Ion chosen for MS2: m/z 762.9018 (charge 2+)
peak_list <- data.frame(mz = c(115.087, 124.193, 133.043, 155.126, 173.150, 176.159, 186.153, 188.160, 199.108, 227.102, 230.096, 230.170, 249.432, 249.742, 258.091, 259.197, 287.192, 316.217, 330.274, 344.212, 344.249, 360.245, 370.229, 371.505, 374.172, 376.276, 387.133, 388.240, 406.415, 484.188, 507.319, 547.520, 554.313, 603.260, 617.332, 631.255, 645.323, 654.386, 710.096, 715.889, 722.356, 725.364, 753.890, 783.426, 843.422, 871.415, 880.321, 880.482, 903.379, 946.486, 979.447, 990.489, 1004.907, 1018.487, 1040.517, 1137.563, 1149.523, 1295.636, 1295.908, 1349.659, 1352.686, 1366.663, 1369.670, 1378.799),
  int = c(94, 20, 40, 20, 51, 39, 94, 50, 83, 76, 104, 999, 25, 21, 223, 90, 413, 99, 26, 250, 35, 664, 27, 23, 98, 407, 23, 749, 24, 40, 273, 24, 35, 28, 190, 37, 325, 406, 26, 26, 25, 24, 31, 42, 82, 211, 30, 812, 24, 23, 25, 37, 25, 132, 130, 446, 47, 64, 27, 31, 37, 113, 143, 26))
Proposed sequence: [TMT6plex]-GTPC[Carbamidomethyl]PEFMK[TMT6plex] (99%)
Modified residues: a TMT 6/10/11-plex tag on the N-terminus, carbamidomethylation on C4 and a TMT 6/10/11-plex tag on K9; Molecular formula: C62[13C]8H111N13[15N]2O18S2; Intensity explained: 82%; Bond coverage: 8 of 8; Precursor neutral mass: 1523.789 Da; Peptide ends: one end was not made by the enzyme; Residues whose order the peaks leave open: none
What each peak is:
133.043: Imm-C(cam)
199.108: internal TP
227.102: internal PE
230.096: internal PC[Carbamidomethyl]-CO
230.170: intact tag
258.091: internal PC[Carbamidomethyl]
259.197: a1
287.192: b1
360.245: a2
370.229: b2-H2O
374.172: internal PEF
376.276: y1
387.133: internal C[Carbamidomethyl]PE
388.240: b2
484.188: internal PC[Carbamidomethyl]PE
507.319: y2
617.332: a4
631.255: internal PC[Carbamidomethyl]PEF
645.323: b4
654.386: y3
753.890: parent-H2O²⁺
783.426: y4
843.422: a6
871.415: b6
880.482: y5
990.489: a7
1018.487: b7
1040.517: y6
1137.563: y7
1149.523: b8

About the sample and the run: The material is from Homo sapiens. Experimental condition: material: lysate mix of HEK293, K-562, HepG2 cells and placenta; method: kinobeads pull-down, TMT labelled. Digestion: trypsin.